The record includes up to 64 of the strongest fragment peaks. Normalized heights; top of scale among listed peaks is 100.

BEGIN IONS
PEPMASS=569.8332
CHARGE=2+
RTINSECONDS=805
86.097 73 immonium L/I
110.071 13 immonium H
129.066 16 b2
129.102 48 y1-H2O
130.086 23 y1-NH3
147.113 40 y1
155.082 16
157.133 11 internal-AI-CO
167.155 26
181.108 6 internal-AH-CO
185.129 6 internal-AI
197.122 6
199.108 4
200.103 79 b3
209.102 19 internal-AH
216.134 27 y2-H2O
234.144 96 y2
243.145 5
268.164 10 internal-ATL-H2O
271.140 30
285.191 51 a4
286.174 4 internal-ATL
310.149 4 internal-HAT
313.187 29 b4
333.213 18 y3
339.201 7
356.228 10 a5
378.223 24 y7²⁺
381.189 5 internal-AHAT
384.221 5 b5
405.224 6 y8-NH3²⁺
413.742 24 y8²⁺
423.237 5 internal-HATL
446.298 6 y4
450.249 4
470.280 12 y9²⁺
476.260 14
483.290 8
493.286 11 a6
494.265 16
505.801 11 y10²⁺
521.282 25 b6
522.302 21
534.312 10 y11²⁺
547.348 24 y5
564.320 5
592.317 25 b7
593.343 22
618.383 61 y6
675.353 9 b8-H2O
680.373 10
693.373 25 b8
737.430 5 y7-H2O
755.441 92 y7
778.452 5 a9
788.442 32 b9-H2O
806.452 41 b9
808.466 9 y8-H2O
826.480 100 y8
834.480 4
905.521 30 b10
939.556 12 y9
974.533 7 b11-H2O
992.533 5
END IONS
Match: AGAIAHATLVSK (99%)
Modified residues: none; Formula: C50H87N15O15; Calculated mass: 1137.6506 Da; Intensity explained: 85%; Bonds covered: 11 of 11; Protein: Dienelactone hydrolase domain-containing protein (SMACR_06577, A0A8S8ZXI1); Protein positions: 296-307; Precursor neutral mass: 1137.652 Da; Order not fixed by the main ion series: none

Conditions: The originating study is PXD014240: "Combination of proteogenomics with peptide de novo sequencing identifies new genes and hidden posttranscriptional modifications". Organism(s): Sordaria macrospora. Conditions of this sample: strain: R19027 (wild type); genotype: wild type; genome: PRJNA391581; material: mycelium; time: 7 days; medium: BMM liquid medium; method: trypsin digestion, pH 8. Cleaved with trypsin.